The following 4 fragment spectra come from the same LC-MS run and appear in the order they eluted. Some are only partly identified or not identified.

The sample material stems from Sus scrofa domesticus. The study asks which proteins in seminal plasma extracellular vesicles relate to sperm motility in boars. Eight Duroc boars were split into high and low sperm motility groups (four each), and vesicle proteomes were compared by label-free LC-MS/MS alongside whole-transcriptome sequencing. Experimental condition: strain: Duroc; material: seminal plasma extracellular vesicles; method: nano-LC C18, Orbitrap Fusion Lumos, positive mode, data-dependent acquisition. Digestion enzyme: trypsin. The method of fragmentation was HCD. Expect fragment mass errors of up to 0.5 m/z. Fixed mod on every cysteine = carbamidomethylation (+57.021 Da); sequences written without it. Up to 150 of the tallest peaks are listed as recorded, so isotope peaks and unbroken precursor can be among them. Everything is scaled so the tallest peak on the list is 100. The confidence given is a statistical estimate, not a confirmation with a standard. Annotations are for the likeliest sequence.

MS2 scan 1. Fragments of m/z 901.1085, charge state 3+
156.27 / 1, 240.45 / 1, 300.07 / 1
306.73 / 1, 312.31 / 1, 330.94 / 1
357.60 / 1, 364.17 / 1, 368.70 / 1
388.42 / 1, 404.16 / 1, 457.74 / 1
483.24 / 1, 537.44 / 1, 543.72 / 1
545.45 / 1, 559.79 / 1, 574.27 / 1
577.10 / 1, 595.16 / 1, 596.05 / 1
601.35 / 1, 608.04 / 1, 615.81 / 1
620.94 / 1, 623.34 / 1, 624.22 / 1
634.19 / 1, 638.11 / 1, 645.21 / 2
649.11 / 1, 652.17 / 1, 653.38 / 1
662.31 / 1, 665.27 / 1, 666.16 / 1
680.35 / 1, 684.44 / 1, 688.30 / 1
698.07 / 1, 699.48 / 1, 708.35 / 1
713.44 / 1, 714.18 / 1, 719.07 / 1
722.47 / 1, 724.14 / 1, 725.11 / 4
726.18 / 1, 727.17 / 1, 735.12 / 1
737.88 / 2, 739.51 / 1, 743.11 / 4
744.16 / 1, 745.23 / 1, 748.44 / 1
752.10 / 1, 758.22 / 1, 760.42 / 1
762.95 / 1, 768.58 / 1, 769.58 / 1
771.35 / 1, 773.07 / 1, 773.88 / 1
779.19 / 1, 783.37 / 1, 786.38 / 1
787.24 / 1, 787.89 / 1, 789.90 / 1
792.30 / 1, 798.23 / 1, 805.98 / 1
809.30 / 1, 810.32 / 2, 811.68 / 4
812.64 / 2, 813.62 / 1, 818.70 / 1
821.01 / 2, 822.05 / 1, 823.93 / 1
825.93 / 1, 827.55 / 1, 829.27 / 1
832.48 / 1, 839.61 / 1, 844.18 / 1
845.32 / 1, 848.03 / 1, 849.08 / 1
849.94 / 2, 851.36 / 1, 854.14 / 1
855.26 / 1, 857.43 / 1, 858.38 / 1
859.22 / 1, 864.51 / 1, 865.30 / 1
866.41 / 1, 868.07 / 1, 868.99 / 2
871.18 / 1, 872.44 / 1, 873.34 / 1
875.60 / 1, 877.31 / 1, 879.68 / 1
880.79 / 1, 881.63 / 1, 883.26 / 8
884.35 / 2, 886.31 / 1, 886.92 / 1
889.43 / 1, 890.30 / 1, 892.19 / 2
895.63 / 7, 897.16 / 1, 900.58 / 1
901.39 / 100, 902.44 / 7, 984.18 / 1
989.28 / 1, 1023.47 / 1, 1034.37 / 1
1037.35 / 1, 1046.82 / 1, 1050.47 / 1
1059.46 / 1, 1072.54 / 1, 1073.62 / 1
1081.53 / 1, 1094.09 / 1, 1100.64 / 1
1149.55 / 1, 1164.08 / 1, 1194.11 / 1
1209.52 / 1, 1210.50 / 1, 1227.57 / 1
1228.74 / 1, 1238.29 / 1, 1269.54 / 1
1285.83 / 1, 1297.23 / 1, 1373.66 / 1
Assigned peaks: no ion series assigned
Sequence: no reliable match

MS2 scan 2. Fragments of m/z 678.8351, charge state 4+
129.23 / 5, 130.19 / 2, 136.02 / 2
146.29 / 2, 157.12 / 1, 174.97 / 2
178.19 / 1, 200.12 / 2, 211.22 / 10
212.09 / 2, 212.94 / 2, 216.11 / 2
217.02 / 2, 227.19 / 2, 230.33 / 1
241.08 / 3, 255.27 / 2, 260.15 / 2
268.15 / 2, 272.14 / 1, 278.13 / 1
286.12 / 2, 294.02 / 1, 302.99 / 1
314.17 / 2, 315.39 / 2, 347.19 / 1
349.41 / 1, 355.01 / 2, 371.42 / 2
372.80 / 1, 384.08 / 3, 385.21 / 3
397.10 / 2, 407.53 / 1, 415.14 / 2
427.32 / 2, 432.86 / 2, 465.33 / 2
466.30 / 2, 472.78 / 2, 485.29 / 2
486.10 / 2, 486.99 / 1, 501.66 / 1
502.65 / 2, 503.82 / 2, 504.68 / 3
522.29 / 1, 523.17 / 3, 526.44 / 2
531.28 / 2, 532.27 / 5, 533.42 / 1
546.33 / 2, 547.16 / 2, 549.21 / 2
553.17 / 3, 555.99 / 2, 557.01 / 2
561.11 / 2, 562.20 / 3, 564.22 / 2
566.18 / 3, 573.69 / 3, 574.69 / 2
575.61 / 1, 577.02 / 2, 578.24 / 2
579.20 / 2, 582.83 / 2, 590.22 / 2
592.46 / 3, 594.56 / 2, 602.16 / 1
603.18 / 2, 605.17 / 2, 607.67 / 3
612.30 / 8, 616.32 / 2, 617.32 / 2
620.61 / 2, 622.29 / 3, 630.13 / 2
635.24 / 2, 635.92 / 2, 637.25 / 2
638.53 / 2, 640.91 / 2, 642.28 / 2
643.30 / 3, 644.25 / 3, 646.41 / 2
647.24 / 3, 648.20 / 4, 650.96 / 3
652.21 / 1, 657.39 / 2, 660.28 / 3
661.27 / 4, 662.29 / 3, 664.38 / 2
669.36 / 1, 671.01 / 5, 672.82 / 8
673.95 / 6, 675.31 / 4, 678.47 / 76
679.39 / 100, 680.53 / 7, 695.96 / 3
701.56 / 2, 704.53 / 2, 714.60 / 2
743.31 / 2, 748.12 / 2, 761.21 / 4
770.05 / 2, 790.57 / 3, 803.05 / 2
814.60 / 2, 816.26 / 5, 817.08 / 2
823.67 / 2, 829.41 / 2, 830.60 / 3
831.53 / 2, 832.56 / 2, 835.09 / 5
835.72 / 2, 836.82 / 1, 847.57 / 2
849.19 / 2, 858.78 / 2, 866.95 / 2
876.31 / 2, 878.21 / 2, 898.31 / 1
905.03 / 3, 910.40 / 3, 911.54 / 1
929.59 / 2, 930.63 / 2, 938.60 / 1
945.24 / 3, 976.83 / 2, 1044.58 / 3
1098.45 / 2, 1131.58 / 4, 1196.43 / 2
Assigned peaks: no ion series assigned
Sequence: unassigned

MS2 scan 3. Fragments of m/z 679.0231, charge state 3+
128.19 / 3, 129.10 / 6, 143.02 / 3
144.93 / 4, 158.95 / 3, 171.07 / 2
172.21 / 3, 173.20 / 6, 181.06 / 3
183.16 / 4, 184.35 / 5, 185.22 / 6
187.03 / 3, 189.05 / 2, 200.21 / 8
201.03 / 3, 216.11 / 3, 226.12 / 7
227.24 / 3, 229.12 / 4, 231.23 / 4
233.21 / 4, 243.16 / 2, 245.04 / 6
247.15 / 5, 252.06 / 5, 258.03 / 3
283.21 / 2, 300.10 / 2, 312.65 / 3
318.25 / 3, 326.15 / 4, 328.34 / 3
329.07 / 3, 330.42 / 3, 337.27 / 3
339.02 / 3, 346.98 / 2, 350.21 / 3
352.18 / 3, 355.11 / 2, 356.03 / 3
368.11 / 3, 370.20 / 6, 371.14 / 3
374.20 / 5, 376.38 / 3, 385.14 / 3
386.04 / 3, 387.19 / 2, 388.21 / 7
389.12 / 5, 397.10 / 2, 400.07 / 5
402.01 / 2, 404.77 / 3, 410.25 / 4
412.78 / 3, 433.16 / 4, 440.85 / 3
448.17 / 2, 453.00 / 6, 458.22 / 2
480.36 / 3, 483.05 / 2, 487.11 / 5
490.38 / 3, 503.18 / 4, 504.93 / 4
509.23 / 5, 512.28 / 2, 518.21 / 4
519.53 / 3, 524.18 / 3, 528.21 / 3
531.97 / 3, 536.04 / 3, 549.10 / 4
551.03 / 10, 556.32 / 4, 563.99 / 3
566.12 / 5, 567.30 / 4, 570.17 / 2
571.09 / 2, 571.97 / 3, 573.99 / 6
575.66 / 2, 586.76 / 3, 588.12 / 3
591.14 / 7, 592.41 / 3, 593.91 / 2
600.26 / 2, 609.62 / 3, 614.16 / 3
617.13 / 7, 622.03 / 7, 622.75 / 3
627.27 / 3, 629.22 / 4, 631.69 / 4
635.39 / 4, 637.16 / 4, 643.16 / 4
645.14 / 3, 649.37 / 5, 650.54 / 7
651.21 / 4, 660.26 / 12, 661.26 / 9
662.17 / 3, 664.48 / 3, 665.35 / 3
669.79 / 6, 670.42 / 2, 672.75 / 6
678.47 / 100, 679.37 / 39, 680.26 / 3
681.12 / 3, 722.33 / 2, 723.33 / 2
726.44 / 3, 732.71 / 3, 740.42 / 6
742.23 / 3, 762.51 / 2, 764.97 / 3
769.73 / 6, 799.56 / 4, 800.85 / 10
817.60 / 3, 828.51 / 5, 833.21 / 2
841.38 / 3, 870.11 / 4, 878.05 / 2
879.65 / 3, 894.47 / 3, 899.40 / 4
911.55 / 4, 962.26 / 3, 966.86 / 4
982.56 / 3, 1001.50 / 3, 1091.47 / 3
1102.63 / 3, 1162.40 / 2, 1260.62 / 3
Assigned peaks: no ion series assigned
Sequence: no confident match

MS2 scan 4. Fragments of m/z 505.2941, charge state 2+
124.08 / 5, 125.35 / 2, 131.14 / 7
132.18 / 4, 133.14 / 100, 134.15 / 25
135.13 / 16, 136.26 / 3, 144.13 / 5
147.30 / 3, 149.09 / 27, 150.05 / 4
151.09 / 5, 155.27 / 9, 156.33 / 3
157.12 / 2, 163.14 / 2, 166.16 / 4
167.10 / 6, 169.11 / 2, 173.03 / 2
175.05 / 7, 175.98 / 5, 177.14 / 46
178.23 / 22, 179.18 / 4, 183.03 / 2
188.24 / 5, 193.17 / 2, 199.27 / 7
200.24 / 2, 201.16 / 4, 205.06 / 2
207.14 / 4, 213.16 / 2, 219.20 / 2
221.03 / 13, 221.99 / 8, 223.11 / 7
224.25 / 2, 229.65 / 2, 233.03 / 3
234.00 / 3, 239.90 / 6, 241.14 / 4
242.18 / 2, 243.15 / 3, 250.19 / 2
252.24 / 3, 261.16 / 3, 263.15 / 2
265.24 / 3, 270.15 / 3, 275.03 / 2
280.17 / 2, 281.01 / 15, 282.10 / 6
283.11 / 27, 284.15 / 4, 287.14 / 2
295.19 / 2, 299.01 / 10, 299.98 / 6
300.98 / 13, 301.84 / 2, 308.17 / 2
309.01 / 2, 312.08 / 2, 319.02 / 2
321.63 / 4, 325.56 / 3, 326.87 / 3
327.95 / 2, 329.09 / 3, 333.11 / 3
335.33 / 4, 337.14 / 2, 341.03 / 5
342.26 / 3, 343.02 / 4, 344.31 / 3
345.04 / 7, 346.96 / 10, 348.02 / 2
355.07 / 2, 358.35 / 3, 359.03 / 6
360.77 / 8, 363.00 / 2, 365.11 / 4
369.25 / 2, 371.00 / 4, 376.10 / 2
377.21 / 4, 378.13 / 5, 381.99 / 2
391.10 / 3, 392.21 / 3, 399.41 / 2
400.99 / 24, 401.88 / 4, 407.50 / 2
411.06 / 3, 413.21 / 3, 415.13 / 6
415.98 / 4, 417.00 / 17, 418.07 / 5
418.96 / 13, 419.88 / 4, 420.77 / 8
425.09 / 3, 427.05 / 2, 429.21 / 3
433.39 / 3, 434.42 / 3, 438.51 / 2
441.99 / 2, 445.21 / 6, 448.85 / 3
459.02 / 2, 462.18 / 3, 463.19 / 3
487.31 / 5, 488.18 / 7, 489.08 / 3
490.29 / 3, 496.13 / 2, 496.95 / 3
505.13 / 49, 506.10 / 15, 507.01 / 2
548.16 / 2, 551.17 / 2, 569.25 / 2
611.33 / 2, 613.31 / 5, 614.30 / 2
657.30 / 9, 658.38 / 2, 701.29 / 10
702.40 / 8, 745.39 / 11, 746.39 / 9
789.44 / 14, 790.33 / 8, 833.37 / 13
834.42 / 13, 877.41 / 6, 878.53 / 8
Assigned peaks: no ion series assigned
Sequence: unknown